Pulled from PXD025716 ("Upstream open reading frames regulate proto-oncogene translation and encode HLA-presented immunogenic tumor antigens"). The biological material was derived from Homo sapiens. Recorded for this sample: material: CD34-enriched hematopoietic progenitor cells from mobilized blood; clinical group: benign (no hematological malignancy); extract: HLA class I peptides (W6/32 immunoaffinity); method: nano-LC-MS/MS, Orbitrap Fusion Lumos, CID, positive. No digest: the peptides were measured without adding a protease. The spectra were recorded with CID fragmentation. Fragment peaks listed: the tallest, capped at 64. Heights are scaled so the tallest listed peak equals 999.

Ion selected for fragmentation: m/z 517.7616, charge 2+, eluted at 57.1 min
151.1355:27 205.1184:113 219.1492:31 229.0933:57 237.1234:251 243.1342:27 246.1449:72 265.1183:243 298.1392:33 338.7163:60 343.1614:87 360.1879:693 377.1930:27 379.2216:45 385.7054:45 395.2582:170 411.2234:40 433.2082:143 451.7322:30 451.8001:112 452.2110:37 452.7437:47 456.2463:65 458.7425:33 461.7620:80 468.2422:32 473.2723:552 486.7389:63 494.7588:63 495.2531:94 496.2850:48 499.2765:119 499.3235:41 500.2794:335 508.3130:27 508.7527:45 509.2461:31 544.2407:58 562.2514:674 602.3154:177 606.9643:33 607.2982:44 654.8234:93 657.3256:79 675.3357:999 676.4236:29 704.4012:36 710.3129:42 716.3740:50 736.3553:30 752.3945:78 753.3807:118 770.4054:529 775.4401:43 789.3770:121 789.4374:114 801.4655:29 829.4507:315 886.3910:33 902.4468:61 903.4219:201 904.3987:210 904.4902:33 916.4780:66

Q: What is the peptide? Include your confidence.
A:
- TYPAELNNI [confident]

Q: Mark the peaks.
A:
229.09  internal NN
237.12  a2+
243.13  internal EL
246.14  y2+
265.12  b2+
298.14  internal PAE
343.16  y3-NH3+
360.19  y3+
411.22  internal PAEL
433.21  b4+
456.25  y4-NH3+
473.27  y4+
508.75  prec-H2O++
509.25  prec-NH3++
544.24  b5-H2O+
562.25  b5+
602.32  y5+
657.33  b6-H2O+
675.34  b6+
752.39  y7-H2O+
753.38  y7-NH3+
770.41  y7+
789.38  b7+
886.39  b8-NH3+
903.42  b8+

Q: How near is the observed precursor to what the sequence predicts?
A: Expected m/z 517.7613; deviation +0.6 ppm.

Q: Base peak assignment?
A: m/z 675.3357 represents b6+, namely the first 6 residues (TYPAEL), charge 1+.

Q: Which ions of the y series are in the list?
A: y2, y3, y4, y5 and y7.